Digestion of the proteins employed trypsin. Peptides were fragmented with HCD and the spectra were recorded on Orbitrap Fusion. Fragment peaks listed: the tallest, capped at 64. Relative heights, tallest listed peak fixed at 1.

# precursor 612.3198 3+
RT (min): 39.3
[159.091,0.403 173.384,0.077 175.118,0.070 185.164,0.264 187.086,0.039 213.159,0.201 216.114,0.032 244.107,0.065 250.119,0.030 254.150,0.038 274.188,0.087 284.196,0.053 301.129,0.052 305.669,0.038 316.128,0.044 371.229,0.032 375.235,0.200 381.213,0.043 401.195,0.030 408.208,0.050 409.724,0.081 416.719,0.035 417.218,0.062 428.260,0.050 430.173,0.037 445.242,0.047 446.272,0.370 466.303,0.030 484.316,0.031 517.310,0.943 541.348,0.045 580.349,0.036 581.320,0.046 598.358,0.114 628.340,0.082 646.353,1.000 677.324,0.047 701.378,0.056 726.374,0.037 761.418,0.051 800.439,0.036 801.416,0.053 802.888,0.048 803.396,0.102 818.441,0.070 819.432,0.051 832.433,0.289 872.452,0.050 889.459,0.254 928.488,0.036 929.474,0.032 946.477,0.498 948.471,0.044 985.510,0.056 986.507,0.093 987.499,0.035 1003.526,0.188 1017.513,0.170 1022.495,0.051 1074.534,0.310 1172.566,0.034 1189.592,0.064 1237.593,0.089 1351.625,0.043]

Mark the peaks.
y1 = 175.118, y2 = 274.188, y3 = 375.235, y4 = 446.272, y5 = 517.310, y6 = 646.353, y7 = 832.433, y7 2+ = 416.719, y8 = 889.459, y9 = 946.477, y10 = 1017.513, y11 = 1074.534, y12 = 1237.593, y13 = 1351.625, b2 = 213.159, b3 = 284.196, b4 = 371.229, b5 = 484.316, b6 = 598.358, b7 = 761.418, b8 = 818.441, b11 = 1003.526, b12 = 1189.592, y4-H2O = 428.260, y6-H2O = 628.340, y7-NH3 2+ = 408.208, y16-H2O 2+ = 802.888, y16-NH3 2+ = 803.396, b5-H2O = 466.303, b6-H2O = 580.349, b8-H2O = 800.439, b8-NH3 = 801.416, b9-NH3 = 872.452, b10-H2O = 928.488, b10-NH3 = 929.474, b11-H2O = 985.510, b11-NH3 = 986.507, b12-NH3 = 1172.566, a2 = 185.164, GW-CO internal = 216.114, GW internal = 244.107, GGW internal = 301.129, WE internal = 316.128, GGWE internal = 430.173, Imm-W = 159.091

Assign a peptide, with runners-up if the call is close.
{"VLASLNYGAGGWEAATVR": 0.99}

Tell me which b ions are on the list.
b2, b3, b4, b5, b6, b7, b8, b11 and b12.

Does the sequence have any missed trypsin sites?
There are none.

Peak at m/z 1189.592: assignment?
The ion at m/z 1189.592 is b12, corresponding to the first 12 residues (VLASLNYGAGGW), charge 1+.